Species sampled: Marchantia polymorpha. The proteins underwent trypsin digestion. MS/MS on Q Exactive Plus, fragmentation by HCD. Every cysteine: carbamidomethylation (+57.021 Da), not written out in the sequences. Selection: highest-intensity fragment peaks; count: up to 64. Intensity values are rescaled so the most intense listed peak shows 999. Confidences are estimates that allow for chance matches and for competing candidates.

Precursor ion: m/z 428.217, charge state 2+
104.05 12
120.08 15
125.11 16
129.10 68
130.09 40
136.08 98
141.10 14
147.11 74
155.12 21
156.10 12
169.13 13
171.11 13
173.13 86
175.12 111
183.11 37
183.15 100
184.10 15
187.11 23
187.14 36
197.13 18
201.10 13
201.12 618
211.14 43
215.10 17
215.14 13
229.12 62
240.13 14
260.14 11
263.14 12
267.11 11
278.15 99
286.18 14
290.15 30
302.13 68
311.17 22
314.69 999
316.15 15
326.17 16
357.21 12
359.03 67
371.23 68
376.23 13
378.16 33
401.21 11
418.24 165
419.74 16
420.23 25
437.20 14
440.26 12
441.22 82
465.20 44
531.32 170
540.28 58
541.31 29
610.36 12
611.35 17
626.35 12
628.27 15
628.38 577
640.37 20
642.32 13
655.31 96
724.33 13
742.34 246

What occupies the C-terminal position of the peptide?
K, that is, lysine.

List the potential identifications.
- LSDVYMK - 0.99

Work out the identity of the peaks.
147.11 y1+, 278.15 y2+, 441.22 y3+, 540.28 y4+, 655.31 y5+, 742.34 y6+, 201.12 b2+, 316.15 b3+, 129.10 y1-H2O+, 130.09 y1-NH3+, 260.14 y2-H2O+, 724.33 y6-H2O+, 183.11 b2-H2O+, 173.13 a2+, 302.13 internal SDV, 378.16 internal DVY, 465.20 internal SDVY, 104.05 Imm-M, 136.08 Imm-Y

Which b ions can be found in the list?
b2 and b3.

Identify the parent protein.
Ribulose bisphosphate carboxylase/oxygenase activase AAA helical domain-containing protein (AXG93_2752s1910, A0A176VVL5), residues 478 to 484.

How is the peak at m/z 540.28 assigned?
It is y4+ at m/z 540.28: the last 4 residues (VYMK), charge 1+.